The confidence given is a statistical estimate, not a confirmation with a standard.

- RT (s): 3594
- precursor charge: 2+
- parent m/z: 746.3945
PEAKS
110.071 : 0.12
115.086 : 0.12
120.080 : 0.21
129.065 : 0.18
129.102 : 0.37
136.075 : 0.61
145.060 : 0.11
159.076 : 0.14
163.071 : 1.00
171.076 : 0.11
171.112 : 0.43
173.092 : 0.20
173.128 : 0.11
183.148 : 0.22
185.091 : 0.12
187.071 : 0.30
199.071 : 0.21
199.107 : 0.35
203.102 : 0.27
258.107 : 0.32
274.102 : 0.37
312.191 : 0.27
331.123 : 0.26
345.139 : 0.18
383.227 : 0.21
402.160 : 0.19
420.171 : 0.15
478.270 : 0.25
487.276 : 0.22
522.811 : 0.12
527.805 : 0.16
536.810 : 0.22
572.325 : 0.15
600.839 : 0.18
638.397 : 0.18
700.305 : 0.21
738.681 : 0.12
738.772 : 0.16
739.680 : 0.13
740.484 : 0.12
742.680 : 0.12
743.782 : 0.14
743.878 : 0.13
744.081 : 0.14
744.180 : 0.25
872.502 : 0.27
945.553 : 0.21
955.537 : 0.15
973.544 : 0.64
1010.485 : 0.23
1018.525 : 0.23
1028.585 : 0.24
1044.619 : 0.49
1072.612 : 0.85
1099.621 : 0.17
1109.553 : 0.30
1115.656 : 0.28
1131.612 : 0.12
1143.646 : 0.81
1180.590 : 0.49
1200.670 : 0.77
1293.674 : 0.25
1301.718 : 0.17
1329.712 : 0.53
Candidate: TPIAVRFSTVAGESG
Reliability: firm
Modified residues: none
Molecular formula: C65H106N18O22
Theoretical neutral mass: 1490.7729 Da
Mass error: +1.0 ppm
Cleavages seen: 11 of 14
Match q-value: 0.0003
Order not shown by the fragments: T1-P2, F7-S8, S14-G15
Fragment assignments: 120.080: F immonium; 129.065: internal-AG; 145.060: y2-H2O; 159.076: internal-GE-CO; 163.071: y2; 171.112: a2; 187.071: internal-GE; 199.107: b2; 258.107: internal-AGE; 274.102: y3-H2O; 312.191: b3; 331.123: y4-H2O; 345.139: internal-AGES; 383.227: b4; 402.160: y5-H2O; 420.171: y5; 478.270: b9-H2O 2+; 487.276: b9 2+; 527.805: b10-H2O 2+; 536.810: b10 2+; 572.325: b11 2+; 600.839: b12 2+; 638.397: b6; 872.502: b8; 945.553: a9; 955.537: b9-H2O; 973.544: b9; 1010.485: y10; 1044.619: a10; 1072.612: b10; 1109.553: y11; 1115.656: a11; 1143.646: b11; 1180.590: y12; 1200.670: b12; 1293.674: y13; 1301.718: a13; 1329.712: b13

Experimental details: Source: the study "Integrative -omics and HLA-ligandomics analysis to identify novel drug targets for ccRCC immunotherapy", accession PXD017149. Source species: Homo sapiens. The sample: material: tumor tissue; clinical group: clear cell renal cell carcinoma; extract: HLA class II peptides (Tü39 and L243 immunoprecipitation). The analysis was done without digesting the sample with a protease. Data were collected with HCD fragmentation on LTQ Orbitrap.